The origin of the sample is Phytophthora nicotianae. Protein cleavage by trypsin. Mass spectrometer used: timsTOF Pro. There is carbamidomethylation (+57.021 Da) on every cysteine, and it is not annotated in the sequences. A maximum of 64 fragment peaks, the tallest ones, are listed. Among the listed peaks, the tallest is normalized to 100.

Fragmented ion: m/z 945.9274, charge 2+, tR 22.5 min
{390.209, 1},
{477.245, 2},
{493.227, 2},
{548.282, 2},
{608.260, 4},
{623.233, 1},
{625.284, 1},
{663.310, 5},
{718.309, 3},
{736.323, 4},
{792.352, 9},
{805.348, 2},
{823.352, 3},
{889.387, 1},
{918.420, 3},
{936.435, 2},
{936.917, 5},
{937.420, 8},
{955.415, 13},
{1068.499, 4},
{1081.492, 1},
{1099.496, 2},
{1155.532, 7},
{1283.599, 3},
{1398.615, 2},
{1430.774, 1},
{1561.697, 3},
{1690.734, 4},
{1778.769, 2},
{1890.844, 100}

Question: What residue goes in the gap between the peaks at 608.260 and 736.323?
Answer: The peaks are 128.063 apart, matching glutamine (Q) with residue mass 128.059.

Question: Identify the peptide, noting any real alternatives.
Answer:
#1 LSEYDQSLYEDASTNR (prob. 99%)

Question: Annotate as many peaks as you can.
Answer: 1890.844 -> parent | 955.415 -> y8 | 792.352 -> y7 | 937.420 -> parent-NH3 2+ | 1155.532 -> y10 | 663.310 -> y6 | 936.917 -> parent-H2O 2+ | 1068.499 -> y9 | 1690.734 -> y14 | 736.323 -> b6 | 608.260 -> b5 | 918.420 -> b8-H2O | 1561.697 -> y13 | 1283.599 -> y11 | 718.309 -> b6-H2O | 823.352 -> b7 | 548.282 -> y5 | 1099.496 -> b9 | 477.245 -> y4 | 1398.615 -> y12 | 936.435 -> b8 | 493.227 -> b4 | 805.348 -> b7-H2O | 390.209 -> y3 | 889.387 -> y15 2+ | 1081.492 -> b9-H2O

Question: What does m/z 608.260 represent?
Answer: m/z: 608.260 | Ion: b5 | Description: the first 5 residues (LSEYD), charge 1+